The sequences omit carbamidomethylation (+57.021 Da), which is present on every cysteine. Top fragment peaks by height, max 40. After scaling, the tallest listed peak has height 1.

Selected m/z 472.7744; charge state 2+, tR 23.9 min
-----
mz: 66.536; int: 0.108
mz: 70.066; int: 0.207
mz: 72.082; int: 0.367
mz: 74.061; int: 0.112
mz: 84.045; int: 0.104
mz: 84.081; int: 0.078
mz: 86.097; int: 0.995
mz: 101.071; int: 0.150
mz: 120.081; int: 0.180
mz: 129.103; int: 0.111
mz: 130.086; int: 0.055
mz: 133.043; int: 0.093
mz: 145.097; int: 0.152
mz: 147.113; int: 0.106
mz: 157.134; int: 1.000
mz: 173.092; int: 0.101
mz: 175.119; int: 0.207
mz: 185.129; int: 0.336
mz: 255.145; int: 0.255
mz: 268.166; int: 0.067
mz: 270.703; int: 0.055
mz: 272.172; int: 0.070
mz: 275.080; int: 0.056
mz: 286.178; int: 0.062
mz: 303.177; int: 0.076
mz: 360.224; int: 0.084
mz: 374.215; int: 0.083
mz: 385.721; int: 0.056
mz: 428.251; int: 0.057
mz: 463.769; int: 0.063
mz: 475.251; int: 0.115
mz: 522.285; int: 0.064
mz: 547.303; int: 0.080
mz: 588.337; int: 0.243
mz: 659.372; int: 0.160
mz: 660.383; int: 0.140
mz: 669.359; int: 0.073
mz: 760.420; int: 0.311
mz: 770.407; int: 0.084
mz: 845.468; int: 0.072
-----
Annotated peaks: {"y_1": 147.11, "y_3": 360.22, "y_4": 475.25, "y_5": 588.34, "y_6": 659.37, "y_7": 760.42, "b_2": 185.13, "b_3": 286.18, "y_1-H2O": 129.10, "y_1-NH3": 130.09, "y_8-H2O²⁺": 428.25, "b_3-H2O": 268.17, "a_2": 157.13, "parent-H2O²⁺": 463.77, "internal TA-CO": 145.10, "internal TA": 173.09, "Imm-V": 72.08, "Imm-T": 74.06, "Imm-K-NH3": 84.08, "Imm-L/I": 86.10}
Sequence: ALTALDNVK, 99%
Elemental formula: C41H73N11O14
Theoretical neutral mass: 943.5338 Da
Explained intensity: 67%
Bonds covered: 6 of 8

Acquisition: Sample organism: Myxococcus xanthus DK 1622. Experimental condition: strain: DK1622 derivative. The sample was digested using trypsin. Recorded on Q Exactive.